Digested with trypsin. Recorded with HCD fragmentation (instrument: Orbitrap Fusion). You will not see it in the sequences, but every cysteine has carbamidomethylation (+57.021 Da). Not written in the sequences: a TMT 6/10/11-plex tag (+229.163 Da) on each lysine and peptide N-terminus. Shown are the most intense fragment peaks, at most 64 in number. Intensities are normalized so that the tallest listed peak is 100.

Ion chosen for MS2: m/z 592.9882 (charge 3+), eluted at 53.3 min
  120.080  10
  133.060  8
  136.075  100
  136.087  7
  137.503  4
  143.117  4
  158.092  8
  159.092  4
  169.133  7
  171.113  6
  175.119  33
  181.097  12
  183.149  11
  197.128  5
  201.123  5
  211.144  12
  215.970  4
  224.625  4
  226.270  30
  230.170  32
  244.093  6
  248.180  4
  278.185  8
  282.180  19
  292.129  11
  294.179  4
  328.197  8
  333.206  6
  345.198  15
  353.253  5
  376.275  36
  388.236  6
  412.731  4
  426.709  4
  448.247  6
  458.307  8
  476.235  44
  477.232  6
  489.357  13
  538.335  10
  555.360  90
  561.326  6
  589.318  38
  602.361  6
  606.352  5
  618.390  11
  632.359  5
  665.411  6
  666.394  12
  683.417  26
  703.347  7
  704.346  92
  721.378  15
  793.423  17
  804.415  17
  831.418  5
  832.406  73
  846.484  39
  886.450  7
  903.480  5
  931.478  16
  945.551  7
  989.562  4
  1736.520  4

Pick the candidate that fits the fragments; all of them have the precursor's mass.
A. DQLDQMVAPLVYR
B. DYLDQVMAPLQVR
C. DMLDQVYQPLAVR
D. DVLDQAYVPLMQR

Choice C (DMLDQVYQPLAVR). Matched b and y fragment ions: 2 for A, 3 for B, 13 for C and 2 for D.

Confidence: 99%
Matched peaks: 136.075 Imm-Y, 704.346 b4, 555.360 y5, 832.406 b5, 476.235 b2, 846.484 y7, 589.318 b3, 175.119 y1, 230.170 whole tag, 683.417 y6, 282.180 PLA internal, 804.415 a5, 931.478 b6, 345.198 b1, 666.394 y6-NH3, 211.144 PL internal, 292.129 YQ internal, 183.149 PL-CO internal, 538.335 y5-NH3, 328.197 y3-NH3, 158.092 y1-NH3, 278.185 y5++, 458.307 y4, 945.551 y8, 244.093 DQ internal, 448.247 a2, 561.326 a3, 171.113 AV internal, 903.480 a6, 143.117 AV-CO internal